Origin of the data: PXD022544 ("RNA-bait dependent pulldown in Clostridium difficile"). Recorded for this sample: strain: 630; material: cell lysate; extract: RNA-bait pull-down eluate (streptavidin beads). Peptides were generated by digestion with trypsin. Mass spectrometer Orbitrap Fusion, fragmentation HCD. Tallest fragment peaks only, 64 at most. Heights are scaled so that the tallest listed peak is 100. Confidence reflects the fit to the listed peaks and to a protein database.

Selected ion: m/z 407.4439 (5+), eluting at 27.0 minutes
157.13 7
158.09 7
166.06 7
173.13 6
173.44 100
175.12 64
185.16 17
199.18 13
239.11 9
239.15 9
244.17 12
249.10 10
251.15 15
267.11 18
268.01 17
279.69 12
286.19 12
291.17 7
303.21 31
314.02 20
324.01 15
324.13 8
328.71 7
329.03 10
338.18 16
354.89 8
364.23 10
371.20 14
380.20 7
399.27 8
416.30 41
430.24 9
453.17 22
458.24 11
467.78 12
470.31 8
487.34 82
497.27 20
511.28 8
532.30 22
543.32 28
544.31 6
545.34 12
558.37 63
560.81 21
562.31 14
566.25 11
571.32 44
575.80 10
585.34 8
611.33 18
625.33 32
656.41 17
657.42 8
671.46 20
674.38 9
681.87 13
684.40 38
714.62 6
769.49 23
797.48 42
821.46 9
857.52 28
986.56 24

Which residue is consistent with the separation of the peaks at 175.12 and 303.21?
Taking the difference yields 128.09, in agreement with lysine (K), residue mass 128.09.

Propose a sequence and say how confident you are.
LVRDSIIIHEGELAALKR (99%)

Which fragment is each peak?
487.34  y4
175.12  y1
558.37  y5
571.32  b5
797.48  b7
416.30  y3
684.40  b6
303.21  y2
857.52  y8
543.32  a5
986.56  y9
769.49  a7
453.17  internal HEGE
671.46  y6
267.11  internal HE
185.16  a2
656.41  a6
251.15  internal IH
371.20  internal VRD
562.31  y10^2
681.87  b12^2
279.69  y5^2
244.17  y4^2
286.19  y2-NH3
364.23  internal IIH
249.10  internal HE-H2O
239.11  internal HE-CO
399.27  y3-NH3
324.13  internal HEG
470.31  y4-NH3
158.09  y1-NH3